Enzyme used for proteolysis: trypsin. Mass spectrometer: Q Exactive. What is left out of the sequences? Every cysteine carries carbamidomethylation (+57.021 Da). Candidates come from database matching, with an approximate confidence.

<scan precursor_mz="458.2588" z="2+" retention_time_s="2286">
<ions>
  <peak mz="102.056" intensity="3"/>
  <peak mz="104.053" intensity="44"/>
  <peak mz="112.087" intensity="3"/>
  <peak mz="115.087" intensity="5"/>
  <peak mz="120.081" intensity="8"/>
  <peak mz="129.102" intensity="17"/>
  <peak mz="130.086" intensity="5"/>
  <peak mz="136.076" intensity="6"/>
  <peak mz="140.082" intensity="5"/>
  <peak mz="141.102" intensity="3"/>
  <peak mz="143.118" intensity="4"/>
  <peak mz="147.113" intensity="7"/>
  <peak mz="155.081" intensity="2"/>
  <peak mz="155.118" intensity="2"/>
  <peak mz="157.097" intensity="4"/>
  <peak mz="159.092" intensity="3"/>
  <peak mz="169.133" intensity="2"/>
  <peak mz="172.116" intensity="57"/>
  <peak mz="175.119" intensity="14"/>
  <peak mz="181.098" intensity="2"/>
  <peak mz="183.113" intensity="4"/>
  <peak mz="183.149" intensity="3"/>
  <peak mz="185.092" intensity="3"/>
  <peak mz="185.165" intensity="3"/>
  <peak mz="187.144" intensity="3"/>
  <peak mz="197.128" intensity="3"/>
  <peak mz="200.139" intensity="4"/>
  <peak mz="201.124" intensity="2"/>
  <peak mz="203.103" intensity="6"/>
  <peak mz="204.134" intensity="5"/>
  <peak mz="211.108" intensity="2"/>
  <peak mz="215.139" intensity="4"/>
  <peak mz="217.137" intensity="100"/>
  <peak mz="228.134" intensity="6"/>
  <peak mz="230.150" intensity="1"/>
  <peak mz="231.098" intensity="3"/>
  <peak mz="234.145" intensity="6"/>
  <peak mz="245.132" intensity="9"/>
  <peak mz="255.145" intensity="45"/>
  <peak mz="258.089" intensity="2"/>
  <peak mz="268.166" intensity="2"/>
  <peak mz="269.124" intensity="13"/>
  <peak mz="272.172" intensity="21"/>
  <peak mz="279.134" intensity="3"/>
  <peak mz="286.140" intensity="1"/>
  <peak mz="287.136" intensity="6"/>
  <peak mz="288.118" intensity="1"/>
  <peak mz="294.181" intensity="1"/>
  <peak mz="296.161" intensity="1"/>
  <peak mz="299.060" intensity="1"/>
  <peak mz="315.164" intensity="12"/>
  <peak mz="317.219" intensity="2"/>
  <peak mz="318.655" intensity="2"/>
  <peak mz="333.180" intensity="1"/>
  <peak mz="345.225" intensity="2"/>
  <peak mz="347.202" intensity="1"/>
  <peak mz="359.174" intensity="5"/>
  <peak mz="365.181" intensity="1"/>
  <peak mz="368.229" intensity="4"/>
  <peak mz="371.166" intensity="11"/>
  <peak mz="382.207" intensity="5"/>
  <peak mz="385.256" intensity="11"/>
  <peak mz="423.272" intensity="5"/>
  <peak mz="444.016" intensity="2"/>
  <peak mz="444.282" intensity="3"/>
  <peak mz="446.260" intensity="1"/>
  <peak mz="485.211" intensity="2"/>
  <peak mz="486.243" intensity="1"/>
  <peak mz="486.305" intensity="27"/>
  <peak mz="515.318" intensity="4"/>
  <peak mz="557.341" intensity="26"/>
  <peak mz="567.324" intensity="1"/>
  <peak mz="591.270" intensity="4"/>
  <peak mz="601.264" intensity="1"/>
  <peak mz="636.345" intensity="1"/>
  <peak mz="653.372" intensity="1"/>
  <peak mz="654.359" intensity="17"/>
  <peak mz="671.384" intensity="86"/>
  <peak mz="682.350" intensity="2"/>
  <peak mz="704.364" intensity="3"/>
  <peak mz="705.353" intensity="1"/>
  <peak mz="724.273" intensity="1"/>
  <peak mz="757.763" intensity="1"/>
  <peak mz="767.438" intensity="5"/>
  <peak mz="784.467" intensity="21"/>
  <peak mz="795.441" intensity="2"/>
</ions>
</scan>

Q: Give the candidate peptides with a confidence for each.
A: MLNATLPR, probability 0.99

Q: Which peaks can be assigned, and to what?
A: imm M = 104.053, imm R-NH3 = 112.087, y1 = 175.119, int. TL-CO = 187.144, int. TL-H2O = 197.128, int. LN-CO = 200.139, int. TL = 215.139, a2 = 217.137, int. LN = 228.134, b2 = 245.132, y2-NH3 = 255.145, int. NAT-H2O = 269.124, y2 = 272.172, int. NAT = 287.136, b3 = 359.174, y3-NH3 = 368.229, y3 = 385.256, y4 = 486.305, y5 = 557.341, y6-H2O = 653.372, y6-NH3 = 654.359, y6 = 671.384, y7-NH3 = 767.438, y7 = 784.467